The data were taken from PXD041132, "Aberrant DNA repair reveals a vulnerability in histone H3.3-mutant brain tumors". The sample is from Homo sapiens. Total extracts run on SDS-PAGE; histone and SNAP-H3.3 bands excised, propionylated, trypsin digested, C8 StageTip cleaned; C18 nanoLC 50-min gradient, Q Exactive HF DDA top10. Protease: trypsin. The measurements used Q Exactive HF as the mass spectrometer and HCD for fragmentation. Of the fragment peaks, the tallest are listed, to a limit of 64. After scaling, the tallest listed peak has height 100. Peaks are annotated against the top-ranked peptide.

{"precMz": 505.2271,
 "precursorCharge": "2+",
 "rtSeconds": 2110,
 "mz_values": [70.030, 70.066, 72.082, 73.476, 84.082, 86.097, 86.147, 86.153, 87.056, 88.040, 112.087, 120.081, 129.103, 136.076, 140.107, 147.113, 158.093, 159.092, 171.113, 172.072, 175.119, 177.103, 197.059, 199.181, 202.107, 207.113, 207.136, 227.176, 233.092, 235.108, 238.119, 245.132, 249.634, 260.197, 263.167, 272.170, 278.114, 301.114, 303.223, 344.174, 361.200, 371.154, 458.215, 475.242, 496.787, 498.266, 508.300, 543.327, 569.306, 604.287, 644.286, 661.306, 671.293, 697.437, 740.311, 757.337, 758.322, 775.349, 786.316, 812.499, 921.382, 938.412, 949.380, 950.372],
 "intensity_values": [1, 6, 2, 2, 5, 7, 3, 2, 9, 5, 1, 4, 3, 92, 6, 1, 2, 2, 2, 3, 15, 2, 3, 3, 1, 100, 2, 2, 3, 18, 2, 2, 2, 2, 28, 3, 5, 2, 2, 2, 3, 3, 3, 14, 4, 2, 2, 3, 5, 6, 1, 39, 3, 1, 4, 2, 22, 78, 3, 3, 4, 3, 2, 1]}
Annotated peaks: imm. N = 87.056 | imm. R-NH3 = 112.087 | imm. Y = 136.076 | y_1-NH3 = 158.093 | imm. W = 159.092 | int NG = 172.072 | y_1 = 175.119 | a_2 = 207.113 | b_2 = 235.108 | int YN = 278.114 | int NGE = 301.114 | y_2-NH3 = 344.174 | y_2 = 361.200 | y_3-NH3 = 458.215 | y_3 = 475.242 | y_4 = 604.287 | y_5-NH3 = 644.286 | y_5 = 661.306 | y_6-H2O = 757.337 | y_6-NH3 = 758.322 | y_6 = 775.349 | y_7-NH3 = 921.382 | y_7 = 938.412
Peptide: AYNGENWR
Estimated probability: 99%
Formula: C44H60N14O14
Calculated monoisotopic mass: 1008.4413 Da
Source protein: Cartilage-associated protein (CRTAP, O75718)
Protein positions: 216-223
Protein's organism: Homo sapiens
Residues whose order the peaks leave open: none